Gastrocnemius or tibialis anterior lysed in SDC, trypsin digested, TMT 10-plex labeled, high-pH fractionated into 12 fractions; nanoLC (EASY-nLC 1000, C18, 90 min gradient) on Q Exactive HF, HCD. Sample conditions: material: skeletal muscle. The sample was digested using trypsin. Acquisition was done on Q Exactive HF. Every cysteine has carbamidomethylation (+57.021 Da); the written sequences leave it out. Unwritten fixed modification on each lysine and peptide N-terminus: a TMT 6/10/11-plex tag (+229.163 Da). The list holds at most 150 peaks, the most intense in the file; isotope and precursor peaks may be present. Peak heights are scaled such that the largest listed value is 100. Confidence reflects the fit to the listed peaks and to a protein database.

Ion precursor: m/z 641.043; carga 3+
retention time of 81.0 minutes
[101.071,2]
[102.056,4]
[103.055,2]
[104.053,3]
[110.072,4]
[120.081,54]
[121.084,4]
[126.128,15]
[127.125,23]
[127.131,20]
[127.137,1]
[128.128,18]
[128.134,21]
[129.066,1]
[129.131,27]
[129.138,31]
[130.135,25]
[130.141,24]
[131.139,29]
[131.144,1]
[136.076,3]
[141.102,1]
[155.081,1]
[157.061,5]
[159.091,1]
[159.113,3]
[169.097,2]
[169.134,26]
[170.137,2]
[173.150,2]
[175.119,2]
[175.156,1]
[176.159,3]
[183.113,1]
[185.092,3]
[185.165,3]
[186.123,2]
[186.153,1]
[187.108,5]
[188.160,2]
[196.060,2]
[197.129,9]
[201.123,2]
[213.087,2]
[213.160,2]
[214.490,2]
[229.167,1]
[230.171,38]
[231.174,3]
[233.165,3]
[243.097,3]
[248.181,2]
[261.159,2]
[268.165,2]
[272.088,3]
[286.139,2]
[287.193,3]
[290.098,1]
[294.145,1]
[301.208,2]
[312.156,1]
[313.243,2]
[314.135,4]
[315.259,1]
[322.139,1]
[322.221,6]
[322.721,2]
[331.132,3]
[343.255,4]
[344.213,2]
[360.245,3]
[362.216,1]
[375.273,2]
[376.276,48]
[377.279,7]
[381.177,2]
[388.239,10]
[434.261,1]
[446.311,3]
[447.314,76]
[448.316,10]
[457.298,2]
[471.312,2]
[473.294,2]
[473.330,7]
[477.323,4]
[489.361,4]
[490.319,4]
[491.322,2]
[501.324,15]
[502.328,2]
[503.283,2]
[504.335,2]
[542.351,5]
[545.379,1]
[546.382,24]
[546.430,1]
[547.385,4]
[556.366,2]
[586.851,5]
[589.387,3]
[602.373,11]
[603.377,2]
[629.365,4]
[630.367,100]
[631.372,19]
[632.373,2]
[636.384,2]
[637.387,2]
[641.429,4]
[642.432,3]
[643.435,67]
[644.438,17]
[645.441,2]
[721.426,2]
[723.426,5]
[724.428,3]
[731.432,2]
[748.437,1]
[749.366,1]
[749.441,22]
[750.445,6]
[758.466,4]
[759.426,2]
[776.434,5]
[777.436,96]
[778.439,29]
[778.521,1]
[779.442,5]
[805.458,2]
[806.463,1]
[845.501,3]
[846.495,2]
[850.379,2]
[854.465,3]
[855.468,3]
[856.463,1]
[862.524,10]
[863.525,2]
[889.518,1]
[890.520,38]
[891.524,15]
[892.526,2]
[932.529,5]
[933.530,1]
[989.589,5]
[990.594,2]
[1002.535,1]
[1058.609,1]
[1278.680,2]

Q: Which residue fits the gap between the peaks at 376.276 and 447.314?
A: The residue mass of alanine (A) is 71.037, which matches the gap of 71.038.

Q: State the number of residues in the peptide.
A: 14 residues long.

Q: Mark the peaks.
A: 376.276 y1 | 447.314 y2 | 546.382 y3 | 643.435 y4 | 322.221 y4^2+ | 758.466 y5 | 845.501 y6 | 932.529 y7 | 287.193 b1 | 388.239 b2 | 501.324 b3 | 630.367 b4 | 777.436 b5 | 890.520 b6 | 989.589 b7 | 1278.680 b10 | 759.426 b5-H2O | 1058.609 b8-H2O | 360.245 a2 | 473.330 a3 | 602.373 a4 | 749.441 a5 | 862.524 a6 | 159.113 VS-CO internal | 169.097 VS-H2O internal | 169.134 PV-CO internal | 185.092 DP-CO internal | 185.165 LV-CO internal | 187.108 VS internal | 197.129 PV internal | 213.087 DP internal | 213.160 LV internal | 233.165 FL-CO internal | 261.159 FL internal | 268.165 PVA internal | 272.088 SSD-H2O internal | 290.098 SSD internal | 312.156 DPV internal | 102.056 imm E | 120.081 imm F | 230.171 intact tag | 126.128 tag reporter | 127.125 tag reporter | 127.131 tag reporter | 127.137 tag reporter | 128.128 tag reporter | 128.134 tag reporter | 129.131 tag reporter | 129.138 tag reporter | 130.135 tag reporter | 130.141 tag reporter | 131.139 tag reporter | 131.144 tag reporter | 121.084 imm F 13C | 170.137 PV-CO internal 13C | 231.174 intact tag 13C | 322.721 y4^2+ 13C | 377.279 y1 13C | 448.316 y2 13C | 502.328 b3 13C | 547.385 y3 13C | 603.377 a4 13C | 631.372 b4 13C | 632.373 b4 13C2 | 644.438 y4 13C | 645.441 y4 13C2 | 750.445 a5 13C | 778.439 b5 13C | 779.442 b5 13C2 | 863.525 a6 13C | 891.524 b6 13C | 892.526 b6 13C2 | 933.530 y7 13C | 990.594 b7 13C

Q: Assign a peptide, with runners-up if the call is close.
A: GTLEFLVSSDPVAK
Match probability: 0.99
Competing matches: none found

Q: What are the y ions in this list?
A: y1, y2, y3, y4, y5, y6 and y7.